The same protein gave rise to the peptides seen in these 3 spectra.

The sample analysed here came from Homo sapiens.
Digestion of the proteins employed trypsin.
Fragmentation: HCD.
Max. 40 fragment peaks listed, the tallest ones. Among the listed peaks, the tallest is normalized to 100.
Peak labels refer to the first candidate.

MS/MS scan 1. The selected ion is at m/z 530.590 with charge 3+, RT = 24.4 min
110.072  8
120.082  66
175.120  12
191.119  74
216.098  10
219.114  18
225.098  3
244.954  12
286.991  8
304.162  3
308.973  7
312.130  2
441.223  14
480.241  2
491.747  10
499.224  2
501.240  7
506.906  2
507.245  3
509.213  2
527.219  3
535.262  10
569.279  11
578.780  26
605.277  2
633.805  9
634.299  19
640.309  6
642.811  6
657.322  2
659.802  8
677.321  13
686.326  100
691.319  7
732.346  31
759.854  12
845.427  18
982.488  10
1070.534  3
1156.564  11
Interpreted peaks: 110.072 [imm(H)] | 120.082 [imm(F)] | 175.120 [y(1)] | 191.119 [a(2)] | 216.098 [internal-SQ] | 219.114 [b(2)] | 225.098 [internal-SH] | 304.162 [y(2)] | 312.130 [internal-SSH] | 441.223 [y(3)] | 491.747 [y(7)^2] | 506.906 [y(12)^3] | 507.245 [y(12)^3 M+1] | 535.262 [y(8)^2] | 569.279 [y(4)] | 578.780 [y(9)^2] | 633.805 [y(10)-H2O^2] | 634.299 [y(10)-NH3^2] | 642.811 [y(10)^2] | 677.321 [y(11)-H2O^2] | 686.326 [y(11)^2] | 732.346 [y(5)] | 759.854 [y(12)^2] | 845.427 [y(6)] | 982.488 [y(7)] | 1156.564 [y(9)]
Ranking:
1. AFSQSSHLYQHQ(+0.98)R (high, 99%)

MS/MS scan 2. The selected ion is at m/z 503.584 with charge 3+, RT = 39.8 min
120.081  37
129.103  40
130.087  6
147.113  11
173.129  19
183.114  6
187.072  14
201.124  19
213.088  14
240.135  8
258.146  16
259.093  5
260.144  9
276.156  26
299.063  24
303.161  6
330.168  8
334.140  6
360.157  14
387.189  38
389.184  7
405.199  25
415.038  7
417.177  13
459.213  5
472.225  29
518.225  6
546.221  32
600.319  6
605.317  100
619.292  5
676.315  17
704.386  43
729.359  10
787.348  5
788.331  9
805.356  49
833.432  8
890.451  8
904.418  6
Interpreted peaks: 120.081 [imm(F)] | 129.103 [y(1)-H2O] | 130.087 [y(1)-NH3] | 147.113 [y(1)] | 173.129 [internal-VT-CO] | 183.114 [internal-VT-H2O] | 187.072 [internal-GQ(+0.98)] | 201.124 [internal-VT] | 213.088 [internal-PD] | 258.146 [y(2)-H2O] | 259.093 [internal-EE] | 260.144 [b(2)] | 276.156 [y(2)] | 303.161 [y(5)^2] | 330.168 [internal-Q(+0.98)VT] | 334.140 [internal-FGQ(+0.98)] | 360.157 [internal-PDF] | 387.189 [y(3)-H2O] | 405.199 [y(3)] | 417.177 [internal-PDFG] | 459.213 [internal-TVEE] | 472.225 [b(4)] | 546.221 [internal-PDFGQ(+0.98)] | 605.317 [y(5)] | 619.292 [b(5)] | 676.315 [b(6)] | 704.386 [y(6)] | 787.348 [b(7)-H2O] | 788.331 [b(7)-NH3] | 805.356 [b(7)] | 833.432 [y(7)] | 890.451 [y(8)] | 904.418 [b(8)]
Ranking:
1. KMPDFGQ(+0.98)VTVEEK (high, 99%)

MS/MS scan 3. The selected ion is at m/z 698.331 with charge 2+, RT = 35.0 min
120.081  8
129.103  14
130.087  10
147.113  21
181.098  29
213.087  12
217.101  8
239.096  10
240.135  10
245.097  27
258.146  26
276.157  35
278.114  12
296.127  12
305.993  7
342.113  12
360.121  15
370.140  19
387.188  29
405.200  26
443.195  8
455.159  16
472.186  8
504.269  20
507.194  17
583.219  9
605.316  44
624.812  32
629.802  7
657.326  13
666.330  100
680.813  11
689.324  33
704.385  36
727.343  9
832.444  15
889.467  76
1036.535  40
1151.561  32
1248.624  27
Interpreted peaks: 120.081 [imm(F)] | 129.103 [y(1)-H2O] | 130.087 [y(1)-NH3] | 147.113 [y(1)] | 181.098 [b(2)-CH4SO] | 213.087 [internal-PD] | 217.101 [a(2)] | 245.097 [b(2)] | 258.146 [y(2)-H2O] | 276.157 [y(2)] | 296.127 [b(3)-CH4SO] | 342.113 [b(3)-H2O] | 360.121 [b(3)] | 387.188 [y(3)-H2O] | 405.200 [y(3)] | 443.195 [b(4)-CH4SO] | 504.269 [y(4)] | 507.194 [b(4)] | 605.316 [y(5)] | 624.812 [y(11)^2] | 666.330 [p-CH4SO^2] | 689.324 [p-H2O^2] | 704.385 [y(6)] | 727.343 [b(7)-CH4SO] | 832.444 [y(7)] | 889.467 [y(8)] | 1036.535 [y(9)] | 1151.561 [y(10)] | 1248.624 [y(11)]
Ranking:
1. M(+15.99)PDFGQVTVEEK (high, 99%)

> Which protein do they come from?
Zinc finger protein 3 (ZNF3, P17036).

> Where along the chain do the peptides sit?
KMPDFGQVTVEEK (151-163), MPDFGQVTVEEK (152-163), AFSQSSHLYQHQR (348-360).

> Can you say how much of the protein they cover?
They cover 26 of 446 residues (6%).